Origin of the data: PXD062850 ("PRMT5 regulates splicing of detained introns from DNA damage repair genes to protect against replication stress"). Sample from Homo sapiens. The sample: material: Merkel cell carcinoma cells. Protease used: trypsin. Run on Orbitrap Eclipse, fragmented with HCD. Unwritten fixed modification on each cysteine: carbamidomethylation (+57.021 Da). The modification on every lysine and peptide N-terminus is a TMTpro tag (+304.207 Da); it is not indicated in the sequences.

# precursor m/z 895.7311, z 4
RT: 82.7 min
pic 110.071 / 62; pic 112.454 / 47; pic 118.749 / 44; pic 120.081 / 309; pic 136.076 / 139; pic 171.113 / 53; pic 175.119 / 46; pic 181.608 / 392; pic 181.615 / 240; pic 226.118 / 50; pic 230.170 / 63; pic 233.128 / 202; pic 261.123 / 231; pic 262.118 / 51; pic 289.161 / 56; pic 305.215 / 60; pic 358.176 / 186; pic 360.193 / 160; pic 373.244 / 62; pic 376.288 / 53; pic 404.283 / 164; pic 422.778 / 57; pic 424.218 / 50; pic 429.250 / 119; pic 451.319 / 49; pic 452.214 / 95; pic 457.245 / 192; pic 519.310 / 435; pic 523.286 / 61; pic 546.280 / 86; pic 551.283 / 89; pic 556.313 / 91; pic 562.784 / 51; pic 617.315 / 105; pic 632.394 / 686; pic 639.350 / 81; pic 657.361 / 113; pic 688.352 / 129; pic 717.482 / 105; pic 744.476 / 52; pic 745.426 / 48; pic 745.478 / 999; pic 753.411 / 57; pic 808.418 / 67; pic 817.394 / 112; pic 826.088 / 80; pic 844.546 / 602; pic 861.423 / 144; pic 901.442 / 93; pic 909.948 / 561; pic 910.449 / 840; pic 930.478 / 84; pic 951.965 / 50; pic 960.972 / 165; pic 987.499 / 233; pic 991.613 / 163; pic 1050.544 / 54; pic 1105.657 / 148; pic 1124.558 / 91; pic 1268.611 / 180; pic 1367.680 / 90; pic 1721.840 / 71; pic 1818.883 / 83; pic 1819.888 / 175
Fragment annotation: 175.119 (y1); 289.161 (y3); 546.280 (y5); 617.315 (y6); 688.352 (y7); 817.394 (y8); 930.478 (y9); 987.499 (y10); 1124.558 (y11); 562.784 (y11++); 1268.611 (y13); 1367.680 (y14); 1721.840 (y17); 861.423 (y17++); 1818.883 (y18); 909.948 (y18++); 404.283 (b1); 519.310 (b2); 632.394 (b3); 745.478 (b4); 844.546 (b5); 991.613 (b6); 1105.657 (b7); 901.442 (y18-NH3++); 951.965 (y19-NH3++); 1050.544 (y21-H2O++); 376.288 (a1); 717.482 (a4); 171.113 (int(GI)); 226.118 (int(PQ)); 233.128 (int(PY-CO)); 261.123 (int(PY)); 262.118 (int(FN)); 358.176 (int(PPY)); 360.193 (int(PYV)); 424.218 (int(TPPQ)); 452.214 (int(PPQE)); 457.245 (int(PPYV)); 551.283 (int(PPQEV)); 556.313 (int(PPYVV)); 657.361 (int(PPYVVT)); 110.071 (immonium H); 120.081 (immonium F); 136.076 (immonium Y); 305.215 (tag ion); 910.449 (y18++ iso1); 1819.888 (y18 iso1)
Candidate: VDLLVFNPPYVVTPPQEVGSHGIEAAWAGGR (99%)
Calculated monoisotopic mass: 3578.8846 Da
Mass error: +3.0 ppm
Bond coverage: 20 of 30
Protein's organism: Homo sapiens
Measured neutral mass: 3578.895 Da
Order not shown by the fragments: P8-T13, P15-E17, G19-S20, W27-A28